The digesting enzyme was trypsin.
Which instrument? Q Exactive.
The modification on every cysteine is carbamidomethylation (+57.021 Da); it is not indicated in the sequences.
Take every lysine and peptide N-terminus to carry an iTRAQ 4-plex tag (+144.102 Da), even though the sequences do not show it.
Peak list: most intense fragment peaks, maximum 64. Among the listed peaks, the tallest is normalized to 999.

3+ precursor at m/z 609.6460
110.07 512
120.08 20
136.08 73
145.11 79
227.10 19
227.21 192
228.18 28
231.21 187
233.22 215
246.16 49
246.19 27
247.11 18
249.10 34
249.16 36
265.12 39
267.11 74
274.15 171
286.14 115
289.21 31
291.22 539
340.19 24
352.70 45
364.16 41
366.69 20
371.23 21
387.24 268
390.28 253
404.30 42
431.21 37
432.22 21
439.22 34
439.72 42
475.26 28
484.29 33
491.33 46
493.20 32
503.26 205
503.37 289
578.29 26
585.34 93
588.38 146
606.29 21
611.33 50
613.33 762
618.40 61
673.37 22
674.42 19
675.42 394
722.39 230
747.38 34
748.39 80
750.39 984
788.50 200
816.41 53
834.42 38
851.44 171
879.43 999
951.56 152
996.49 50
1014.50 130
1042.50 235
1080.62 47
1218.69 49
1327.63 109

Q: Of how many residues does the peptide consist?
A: 14 residues in total.

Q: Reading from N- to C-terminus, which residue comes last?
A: Lysine (K)

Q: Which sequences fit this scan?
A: ETGAPFSM[+15.9949]EEPSLK
Match probability: 90%
Lower-ranked matches: none

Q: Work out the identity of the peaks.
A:
120.08 → imm F
145.11 → tag ion
246.16 → a1+
274.15 → b1+
291.22 → y1+
404.30 → y2+
432.22 → b3+
475.26 → a4+
491.33 → y3+
503.26 → b4+
588.38 → y4+
747.38 → b6+
816.41 → b7-H2O+
834.42 → b7+

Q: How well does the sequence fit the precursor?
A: The calculated m/z comes out at 609.6410, for an error of +8.2 ppm.

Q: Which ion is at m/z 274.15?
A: At m/z 274.15: b1+, corresponding to the first residue (E), charge 1+.